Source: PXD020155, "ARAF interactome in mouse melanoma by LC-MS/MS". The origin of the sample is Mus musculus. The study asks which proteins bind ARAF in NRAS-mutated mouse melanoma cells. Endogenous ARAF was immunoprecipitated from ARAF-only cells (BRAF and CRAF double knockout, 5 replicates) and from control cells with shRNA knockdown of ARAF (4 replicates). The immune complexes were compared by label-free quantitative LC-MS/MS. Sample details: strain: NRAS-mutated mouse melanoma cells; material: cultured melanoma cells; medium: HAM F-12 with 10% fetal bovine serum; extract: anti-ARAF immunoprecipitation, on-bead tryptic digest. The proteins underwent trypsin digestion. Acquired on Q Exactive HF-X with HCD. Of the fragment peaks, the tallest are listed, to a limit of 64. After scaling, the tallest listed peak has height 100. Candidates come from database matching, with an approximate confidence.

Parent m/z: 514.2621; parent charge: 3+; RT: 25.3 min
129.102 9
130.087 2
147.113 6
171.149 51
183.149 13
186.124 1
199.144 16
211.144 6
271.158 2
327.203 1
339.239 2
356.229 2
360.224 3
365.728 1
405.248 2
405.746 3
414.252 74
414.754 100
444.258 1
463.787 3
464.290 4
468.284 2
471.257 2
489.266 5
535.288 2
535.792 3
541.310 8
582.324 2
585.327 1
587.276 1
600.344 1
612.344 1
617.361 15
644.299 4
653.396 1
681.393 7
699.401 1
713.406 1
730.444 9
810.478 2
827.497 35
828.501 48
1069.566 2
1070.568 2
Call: RVDSEGPSTAPTAPR (strong)
PTMs: none
Formula: C63H105N21O24
Monoisotopic mass: 1539.7641 Da
Mass error: +0.2 ppm
Backbone bonds with an ion: 6 of 14
Stretches of unproven order: R1-E5, P7-S8, T12-R15
Matched peaks: 541.310 [y5]; 644.299 [b6]; 271.158 [y5 2+]; 444.258 [y4]; 612.344 [y6]; 713.406 [y7]; 587.276 [b5]